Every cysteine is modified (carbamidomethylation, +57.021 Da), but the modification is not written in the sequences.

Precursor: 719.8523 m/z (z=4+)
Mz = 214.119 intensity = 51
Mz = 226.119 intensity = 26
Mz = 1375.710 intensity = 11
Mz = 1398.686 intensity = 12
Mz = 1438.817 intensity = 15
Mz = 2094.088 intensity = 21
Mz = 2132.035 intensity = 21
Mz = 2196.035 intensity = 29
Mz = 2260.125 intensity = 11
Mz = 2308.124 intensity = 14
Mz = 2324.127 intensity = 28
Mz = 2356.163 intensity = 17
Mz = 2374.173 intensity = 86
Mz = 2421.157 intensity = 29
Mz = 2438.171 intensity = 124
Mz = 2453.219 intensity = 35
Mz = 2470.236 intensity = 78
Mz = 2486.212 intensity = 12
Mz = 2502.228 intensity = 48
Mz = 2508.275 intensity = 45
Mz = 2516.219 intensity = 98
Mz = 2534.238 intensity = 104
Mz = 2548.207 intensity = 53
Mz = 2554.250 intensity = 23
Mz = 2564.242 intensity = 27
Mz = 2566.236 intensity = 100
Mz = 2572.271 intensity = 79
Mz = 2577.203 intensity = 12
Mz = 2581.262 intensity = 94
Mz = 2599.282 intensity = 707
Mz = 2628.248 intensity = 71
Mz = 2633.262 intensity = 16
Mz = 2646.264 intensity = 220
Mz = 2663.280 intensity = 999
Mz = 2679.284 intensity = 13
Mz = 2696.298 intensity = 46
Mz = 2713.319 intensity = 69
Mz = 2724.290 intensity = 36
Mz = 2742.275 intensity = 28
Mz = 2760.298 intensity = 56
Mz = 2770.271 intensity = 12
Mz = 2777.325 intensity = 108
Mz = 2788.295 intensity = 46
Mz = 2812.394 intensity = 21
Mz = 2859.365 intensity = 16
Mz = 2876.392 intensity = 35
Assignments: 214.119 (b(2)+), 226.119 (internal PQ), 2132.035 (y(18)-CH4SO+), 2196.035 (y(18)+), 2260.125 (y(19)-CH4SO+), 2324.127 (y(19)+), 2374.173 (y(20)-CH4SO+), 2421.157 (y(20)-NH3+), 2438.171 (y(20)+), 2502.228 (y(21)-CH4SO+), 2548.207 (y(21)-H2O+), 2566.236 (y(21)+), 2599.282 (y(22)-CH4SO+), 2646.264 (y(22)-NH3+), 2663.280 (y(22)+), 2713.319 (y(23)-CH4SO+), 2760.298 (y(23)-NH3+), 2777.325 (y(23)+), 2876.392 (p+)
Call: VNPQNKAARLQISM(ox)CQKKAKEHNE, carrying a calcium ion in place of two protons (+37.947 Da) at an undetermined site
Posterior probability: 0.35
Next best: anything else [0.65]
Neutral mass: 2875.380 Da

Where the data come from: Sample species: Homo sapiens. Experimental condition: strain: HEK 293T cells (expression host); material: purified recombinant Sgk3 protein; extract: GluC digest. Protease for the digest: Glu-C. Spectrometer: Q Exactive. Note that fragments of known charge are reported as if singly charged.